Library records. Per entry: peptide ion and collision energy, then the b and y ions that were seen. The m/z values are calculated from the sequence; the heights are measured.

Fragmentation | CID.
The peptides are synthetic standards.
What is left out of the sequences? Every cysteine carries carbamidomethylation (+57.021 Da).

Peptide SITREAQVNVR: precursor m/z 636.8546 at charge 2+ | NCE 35
201.1234 7% "b2" / 274.1874 8% "y2"
294.1610 2% "b5²⁺" / 302.1711 4% "b3"
308.1823 1% "y5²⁺" / 343.7008 1% "y6²⁺"
388.2303 24% "y3" / 393.7089 3% "b7²⁺"
408.2221 1% "y7²⁺" / 443.2431 4% "b8²⁺"
458.2722 22% "b4" / 486.2727 13% "y8²⁺"
487.2987 30% "y4" / 500.2645 4% "b9²⁺"
536.7965 21% "y9²⁺" / 549.7988 10% "b10²⁺"
587.3148 33% "b5" / 593.3386 3% "y10²⁺"
615.3573 70% "y5" / 658.3519 17% "b6"
686.3944 95% "y6" / 786.4105 58% "b7"
815.4370 100% "y7" / 885.4789 49% "b8"
971.5381 3% "y8" / 999.5218 58% "b9"
1072.5858 2% "y9" / 1098.5902 46% "b10"

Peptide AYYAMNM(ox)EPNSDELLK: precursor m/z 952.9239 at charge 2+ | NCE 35
373.2809 3% "y3" / 398.1711 8% "b3"
458.2427 1% "y8²⁺" / 469.2082 6% "b4"
502.3235 5% "y4" / 596.2817 1% "y10²⁺"
600.2487 6% "b5" / 617.3505 4% "y5"
653.3032 4% "y11²⁺" / 704.3825 7% "y6"
714.2916 3% "b6" / 718.8234 4% "y12²⁺"
754.3420 16% "y13²⁺" / 818.4254 3% "y7"
835.8737 38% "y14²⁺" / 861.3270 15% "b7"
915.4782 100% "y8" / 917.4053 4% "y15²⁺"
990.3696 28% "b8" / 1044.5208 41% "y9"
1087.4224 1% "b9" / 1191.5562 13% "y10"
1201.4652 4% "b10" / 1288.4973 5% "b11"
1305.5991 33% "y11" / 1403.5242 4% "b12"
1436.6396 16% "y12" / 1507.6768 11% "y13"
1532.5668 4% "b13" / 1645.6509 5% "b14"
1670.7400 1% "y14" / 1758.7350 12% "b15"

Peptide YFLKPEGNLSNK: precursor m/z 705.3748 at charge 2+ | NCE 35
261.1557 3% "y2" / 311.1390 21% "b2"
348.1878 2% "y3" / 381.1931 1% "y7²⁺"
418.2211 1% "b7²⁺" / 424.2231 11% "b3"
429.7194 2% "y8²⁺" / 461.2718 3% "y4"
475.2425 1% "b8²⁺" / 493.7669 4% "y9²⁺"
550.3090 10% "y10²⁺" / 552.3181 4% "b4"
575.3006 3% "b10²⁺" / 575.3148 3% "y5"
623.8431 7% "y11²⁺" / 632.3220 13% "b11²⁺"
632.3362 13% "y6" / 649.3708 7% "b5"
761.3788 4% "y7" / 778.4134 4% "b6"
858.4316 100% "y8" / 949.4778 4% "b8"
986.5266 14% "y9" / 1062.5619 4% "b9"
1099.6106 7% "y10" / 1149.5939 5% "b10"
1246.6790 1% "y11" / 1263.6368 2% "b11"

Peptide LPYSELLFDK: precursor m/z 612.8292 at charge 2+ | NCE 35
211.1441 3% "b2" / 262.1397 2% "y2"
318.1918 1% "y5²⁺" / 374.2074 2% "b3"
409.2082 6% "y3" / 461.2395 1% "b4"
507.7608 7% "y8²⁺" / 522.2922 5% "y4"
556.2871 100% "y9²⁺" / 590.2820 3% "b5"
635.3763 6% "y5" / 703.3661 4% "b6"
764.4189 7% "y6" / 816.4502 3% "b7"
851.4509 21% "y7" / 963.5186 1% "b8"
1014.5142 29% "y8" / 1078.5455 3% "b9"
1111.5670 9% "y9"

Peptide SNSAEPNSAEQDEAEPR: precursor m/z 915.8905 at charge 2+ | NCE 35
272.1717 7% "y2" / 289.1143 1% "b3"
360.1514 1% "b4" / 401.2143 5% "y3"
472.2514 7% "y4" / 487.2147 1% "y8²⁺"
489.1940 12% "b5" / 586.2467 1% "b6"
601.2940 5% "y5" / 623.2708 1% "y11²⁺"
671.7971 26% "y12²⁺" / 700.2897 2% "b7"
716.3210 7% "y6" / 736.3184 5% "y13²⁺"
771.8370 4% "y14²⁺" / 787.3217 2% "b8"
815.3530 9% "y15²⁺" / 844.3795 9% "y7"
858.3588 4% "b9" / 872.3745 1% "y16²⁺"
973.4221 14% "y8" / 987.4014 3% "b10"
1044.4592 8% "y9" / 1115.4600 3% "b11"
1131.4912 8% "y10" / 1230.4869 3% "b12"
1245.5342 2% "y11" / 1342.5869 100% "y12"
1359.5295 3% "b13" / 1430.5667 5% "b14"
1471.6295 8% "y13" / 1542.6666 6% "y14"
1559.6093 15% "b15" / 1629.6987 1% "y15"
1656.6620 1% "b16"